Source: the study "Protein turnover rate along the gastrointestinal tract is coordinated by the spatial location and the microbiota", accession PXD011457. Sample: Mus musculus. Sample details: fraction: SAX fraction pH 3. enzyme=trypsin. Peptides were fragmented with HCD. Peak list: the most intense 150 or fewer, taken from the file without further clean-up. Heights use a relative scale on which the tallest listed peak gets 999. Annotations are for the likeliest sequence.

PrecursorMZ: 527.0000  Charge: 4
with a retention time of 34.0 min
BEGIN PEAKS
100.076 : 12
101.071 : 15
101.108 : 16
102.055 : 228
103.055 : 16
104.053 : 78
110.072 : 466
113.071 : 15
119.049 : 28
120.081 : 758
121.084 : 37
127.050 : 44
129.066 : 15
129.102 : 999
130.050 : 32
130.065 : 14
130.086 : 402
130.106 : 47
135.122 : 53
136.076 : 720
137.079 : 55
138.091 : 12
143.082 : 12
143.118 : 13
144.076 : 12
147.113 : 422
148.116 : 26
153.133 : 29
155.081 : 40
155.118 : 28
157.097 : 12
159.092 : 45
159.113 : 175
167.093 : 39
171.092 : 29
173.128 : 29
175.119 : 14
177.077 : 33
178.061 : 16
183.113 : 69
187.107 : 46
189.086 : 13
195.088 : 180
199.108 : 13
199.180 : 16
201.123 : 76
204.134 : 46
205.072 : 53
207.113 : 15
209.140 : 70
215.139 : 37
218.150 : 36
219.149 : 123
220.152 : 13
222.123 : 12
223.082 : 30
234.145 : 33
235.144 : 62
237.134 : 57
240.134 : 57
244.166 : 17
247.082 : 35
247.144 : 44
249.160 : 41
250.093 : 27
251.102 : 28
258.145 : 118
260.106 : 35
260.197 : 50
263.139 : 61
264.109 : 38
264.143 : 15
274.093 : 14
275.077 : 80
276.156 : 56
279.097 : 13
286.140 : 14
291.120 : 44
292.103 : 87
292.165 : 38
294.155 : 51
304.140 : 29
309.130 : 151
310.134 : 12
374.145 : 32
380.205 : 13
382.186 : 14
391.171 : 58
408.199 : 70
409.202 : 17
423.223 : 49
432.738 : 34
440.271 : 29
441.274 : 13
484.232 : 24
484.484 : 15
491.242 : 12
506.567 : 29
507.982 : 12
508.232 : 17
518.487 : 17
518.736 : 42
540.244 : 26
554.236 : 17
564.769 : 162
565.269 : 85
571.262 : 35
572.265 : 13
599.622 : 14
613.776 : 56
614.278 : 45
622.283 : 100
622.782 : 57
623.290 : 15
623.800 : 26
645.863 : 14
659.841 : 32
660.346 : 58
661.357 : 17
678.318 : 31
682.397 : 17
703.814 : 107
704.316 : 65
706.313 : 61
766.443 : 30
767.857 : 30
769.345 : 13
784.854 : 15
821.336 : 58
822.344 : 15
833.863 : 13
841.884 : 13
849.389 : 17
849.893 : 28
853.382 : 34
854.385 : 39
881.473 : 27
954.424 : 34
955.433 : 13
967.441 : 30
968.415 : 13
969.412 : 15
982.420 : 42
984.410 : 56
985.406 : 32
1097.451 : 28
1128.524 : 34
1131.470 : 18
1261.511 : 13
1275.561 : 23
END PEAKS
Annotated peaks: Imm-K (101.108), Imm-E (102.055), Imm-H (110.072), Imm-F (120.081), Imm-F iso1 (121.084), y1-H2O (129.102), y1-NH3 (130.086), Imm-Y (136.076), Imm-Y iso1 (137.079), a2 (144.076), y1 (147.113), y1 iso1 (148.116), internal GH-CO (167.093), internal GH (195.088), internal HV-CO (209.140), internal VY-CO (235.144), internal HV (237.134), internal YD-CO (251.102), y2-H2O (258.145), internal VY (263.139), internal VY iso1 (264.143), y2 (276.156), internal YD (279.097), b3-H2O (291.120), b3-NH3 (292.103), internal YK (292.165), internal GHV (294.155), b3 (309.130), b3 iso1 (310.134), a4 (380.205), b4-NH3 (391.171), b4 (408.199), b4 iso1 (409.202), y3 (423.223), y15++++ (484.232), y15++++ iso1 (484.484), b5-NH3 (554.236), y9++ (564.769), y9++ iso1 (565.269), b5 (571.262), b5 iso1 (572.265), y14+++ (599.622), y10++ (622.283), y10++ iso1 (622.782), y11++ (703.814), y11++ iso1 (704.316), y12++ (767.857), b14++ (841.884), y13++ (849.389), y13++ iso1 (849.893), y9 (1128.524)
Proposed peptide: NGHVYKYDGFRESEFEK
Assignment confidence: 0.99
PTMs: none
Formula: C95H133N25O30
Precursor error: +2.8 ppm
Share of listed intensity explained: 66%
Backbone bonds with an ion: 10 of 16
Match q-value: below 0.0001
Protein's organism: Mus musculus
Observed mass: 2103.971 Da
Residues the ladder does not order: N1-G2, G9-E14